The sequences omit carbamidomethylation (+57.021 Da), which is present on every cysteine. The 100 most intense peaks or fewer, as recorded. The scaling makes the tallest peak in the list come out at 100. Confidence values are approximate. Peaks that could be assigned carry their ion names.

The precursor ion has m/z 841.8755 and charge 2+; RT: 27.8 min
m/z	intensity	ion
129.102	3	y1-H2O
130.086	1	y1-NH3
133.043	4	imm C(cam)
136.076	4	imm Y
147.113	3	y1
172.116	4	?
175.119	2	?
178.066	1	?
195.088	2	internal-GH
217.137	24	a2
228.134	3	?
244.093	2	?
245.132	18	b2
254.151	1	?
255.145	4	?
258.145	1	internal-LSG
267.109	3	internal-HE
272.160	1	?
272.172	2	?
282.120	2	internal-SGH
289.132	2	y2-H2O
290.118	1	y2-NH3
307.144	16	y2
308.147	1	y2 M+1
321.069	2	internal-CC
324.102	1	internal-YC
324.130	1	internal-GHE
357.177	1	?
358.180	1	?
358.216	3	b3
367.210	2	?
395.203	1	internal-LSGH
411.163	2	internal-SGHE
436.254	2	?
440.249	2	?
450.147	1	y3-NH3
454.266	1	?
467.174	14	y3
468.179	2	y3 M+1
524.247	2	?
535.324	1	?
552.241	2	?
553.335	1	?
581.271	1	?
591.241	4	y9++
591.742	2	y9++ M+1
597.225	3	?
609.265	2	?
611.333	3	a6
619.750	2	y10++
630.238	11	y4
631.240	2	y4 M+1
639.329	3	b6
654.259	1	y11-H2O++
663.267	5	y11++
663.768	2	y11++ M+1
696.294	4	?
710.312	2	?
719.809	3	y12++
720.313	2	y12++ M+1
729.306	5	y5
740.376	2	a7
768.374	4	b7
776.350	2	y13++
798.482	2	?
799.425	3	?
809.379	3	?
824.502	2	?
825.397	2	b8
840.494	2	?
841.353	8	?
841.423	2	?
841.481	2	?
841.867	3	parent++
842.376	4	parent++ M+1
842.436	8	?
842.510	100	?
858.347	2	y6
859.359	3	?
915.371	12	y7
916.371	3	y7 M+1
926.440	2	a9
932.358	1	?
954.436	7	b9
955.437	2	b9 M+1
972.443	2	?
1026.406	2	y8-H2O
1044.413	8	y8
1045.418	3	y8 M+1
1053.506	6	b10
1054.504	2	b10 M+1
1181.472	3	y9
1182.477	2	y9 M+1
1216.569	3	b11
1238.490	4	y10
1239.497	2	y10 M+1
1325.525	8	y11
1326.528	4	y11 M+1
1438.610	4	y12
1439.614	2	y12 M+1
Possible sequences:
1. MLLSGHEGEVYCCK, fairly high, 90%
Chemical formula: C70H111N19O23S3
Calculated mass: 1681.7262 Da
Precursor mass error: +6.1 ppm
Explained intensity: 58%
Bond coverage: 13 of 13
Source protein: U5 small nuclear ribonucleoprotein 40 kDa protein (SNRNP40, Q96DI7)
Residues: 60-73
Organism: Homo sapiens
Observed mass: 1681.736 Da
Stretches of unproven order: none

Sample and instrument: Species: Homo sapiens. The sample: clinical group: histologically normal; time: adult; material: monocytes; extract: basic reversed-phase peptide fractionation; method: basic reversed-phase fractionation, LTQ Orbitrap Elite; fraction: 10. Fragmentation | HCD.